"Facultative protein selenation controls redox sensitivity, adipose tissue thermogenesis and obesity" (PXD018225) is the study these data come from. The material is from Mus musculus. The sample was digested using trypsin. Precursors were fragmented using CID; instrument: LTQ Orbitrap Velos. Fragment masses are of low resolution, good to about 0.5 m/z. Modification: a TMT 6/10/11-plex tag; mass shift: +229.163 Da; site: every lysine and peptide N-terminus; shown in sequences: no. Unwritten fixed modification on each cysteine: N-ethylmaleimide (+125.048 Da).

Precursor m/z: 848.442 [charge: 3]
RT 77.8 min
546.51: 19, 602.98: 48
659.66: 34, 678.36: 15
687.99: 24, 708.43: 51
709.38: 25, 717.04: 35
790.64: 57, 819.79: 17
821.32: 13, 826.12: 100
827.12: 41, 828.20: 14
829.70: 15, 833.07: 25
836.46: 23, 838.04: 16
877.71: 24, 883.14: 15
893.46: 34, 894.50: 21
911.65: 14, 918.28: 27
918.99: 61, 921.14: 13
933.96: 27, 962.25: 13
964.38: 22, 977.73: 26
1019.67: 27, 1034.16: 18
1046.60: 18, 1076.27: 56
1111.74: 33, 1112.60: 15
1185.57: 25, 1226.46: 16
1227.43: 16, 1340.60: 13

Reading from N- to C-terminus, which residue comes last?
Arginine, i.e. R.

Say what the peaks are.
b8++ = 546.51, b9++ = 602.98, b10++ = 659.66, y6 = 678.36, b4 = 708.43, b4 M+1 = 709.38, b11++ = 717.04, b12++ = 790.64, b13++ = 826.12, y8 = 836.46, b15++ = 883.14, y9 = 893.46, y9 M+1 = 894.50, b16++ = 933.96, b17++ = 962.25, y10 = 964.38, b18++ = 1019.67, b19++ = 1076.27, b20++ = 1111.74, b21++ = 1185.57, y12 = 1226.46, y12 M+1 = 1227.43

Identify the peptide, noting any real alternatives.
MHPLPGTQLLDM(+15.99)AGGTGDIAFR (very strong, 99%)

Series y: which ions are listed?
y6, y8, y9, y10 and y12.